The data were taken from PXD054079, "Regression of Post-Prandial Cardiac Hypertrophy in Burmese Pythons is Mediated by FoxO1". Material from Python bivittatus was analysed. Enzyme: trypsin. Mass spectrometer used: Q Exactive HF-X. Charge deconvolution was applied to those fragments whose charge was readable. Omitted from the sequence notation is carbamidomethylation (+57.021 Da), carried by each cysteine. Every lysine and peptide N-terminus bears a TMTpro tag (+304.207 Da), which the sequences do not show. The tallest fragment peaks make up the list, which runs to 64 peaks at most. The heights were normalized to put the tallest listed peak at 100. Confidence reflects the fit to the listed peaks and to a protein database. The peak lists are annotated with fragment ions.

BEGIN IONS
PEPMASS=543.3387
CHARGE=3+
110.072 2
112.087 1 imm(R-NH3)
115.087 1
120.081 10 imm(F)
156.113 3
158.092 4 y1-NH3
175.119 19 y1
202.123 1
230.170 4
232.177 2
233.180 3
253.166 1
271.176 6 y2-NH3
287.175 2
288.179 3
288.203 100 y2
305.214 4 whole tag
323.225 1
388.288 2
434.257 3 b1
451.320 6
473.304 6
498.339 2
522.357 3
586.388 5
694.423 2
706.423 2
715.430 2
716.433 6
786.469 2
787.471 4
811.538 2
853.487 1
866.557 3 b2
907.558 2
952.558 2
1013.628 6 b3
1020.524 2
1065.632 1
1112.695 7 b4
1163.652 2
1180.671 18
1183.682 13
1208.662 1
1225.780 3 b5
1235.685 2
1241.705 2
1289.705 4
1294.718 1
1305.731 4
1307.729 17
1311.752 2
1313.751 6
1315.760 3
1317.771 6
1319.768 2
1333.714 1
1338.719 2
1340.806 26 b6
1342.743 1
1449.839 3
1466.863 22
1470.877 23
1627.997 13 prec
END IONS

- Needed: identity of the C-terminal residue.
  It is arginine (R).

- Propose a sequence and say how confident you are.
  EKFVLDLR
Assignment confidence: secure
Next best: -